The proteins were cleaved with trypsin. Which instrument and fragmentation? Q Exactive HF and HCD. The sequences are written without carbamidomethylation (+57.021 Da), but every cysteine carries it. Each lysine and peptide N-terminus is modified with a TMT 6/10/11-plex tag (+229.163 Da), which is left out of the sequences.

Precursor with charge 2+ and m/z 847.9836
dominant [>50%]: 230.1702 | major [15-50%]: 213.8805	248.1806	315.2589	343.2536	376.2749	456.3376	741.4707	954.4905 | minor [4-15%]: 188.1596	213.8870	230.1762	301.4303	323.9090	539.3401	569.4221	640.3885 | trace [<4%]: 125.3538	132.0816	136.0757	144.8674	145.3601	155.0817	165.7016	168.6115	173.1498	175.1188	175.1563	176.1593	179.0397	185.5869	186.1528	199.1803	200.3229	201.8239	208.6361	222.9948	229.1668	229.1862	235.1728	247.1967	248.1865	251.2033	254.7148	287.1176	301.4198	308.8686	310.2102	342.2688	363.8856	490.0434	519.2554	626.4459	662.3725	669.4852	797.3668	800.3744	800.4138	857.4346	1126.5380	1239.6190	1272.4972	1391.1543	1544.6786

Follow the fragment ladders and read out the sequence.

Since the precursor at m/z 847.9836 has charge 2+, its neutral mass is 1693.953 Da.

The y ions, taken from the C-terminus, build up from water plus a proton (19.018):
y1 376.2749: +357.2571 = K(+229.16)
y2 539.3401: +163.0652 = Y
y3 640.3885: +101.0484 = T
y4 800.4138: +160.0253 = C(+57.02)
y5 857.4346: +57.0208 = G
y6 954.4905: +97.0559 = P
y8 1126.5380: +172.0475 = possibly D + G (order not shown)
y9 1239.6190: +113.0810 = L/I
Final y -> MH+: 455.34 = a gap consistent with L/I + L/I, after taking off the terminal +229.16

b series, reading in from the N-terminus, initial value a proton (1.007):
b1 343.2536: +342.2463 = L/I with the terminal +229.16
b2 456.3376: +113.0840 = L/I
b3 569.4221: +113.0845 = L/I
b4 626.4459: +57.0238 = G
b5 741.4707: +115.0248 = D

ILIGDPGCTYK is the matched peptide, and its calculated mass is 1693.948 Da. The masses do not tell L from I, so that choice is not read from the ladders.

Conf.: 99%
Peaks accounted for:
376.2749 → y1
539.3401 → y2
640.3885 → y3
800.4138 → y4
857.4346 → y5
954.4905 → y6
1126.5380 → y8
1239.6190 → y9
343.2536 → b1
456.3376 → b2
569.4221 → b3
626.4459 → b4
741.4707 → b5
315.2589 → a1
155.0817 → int PG
136.0757 → imm Y
230.1702 → intact tag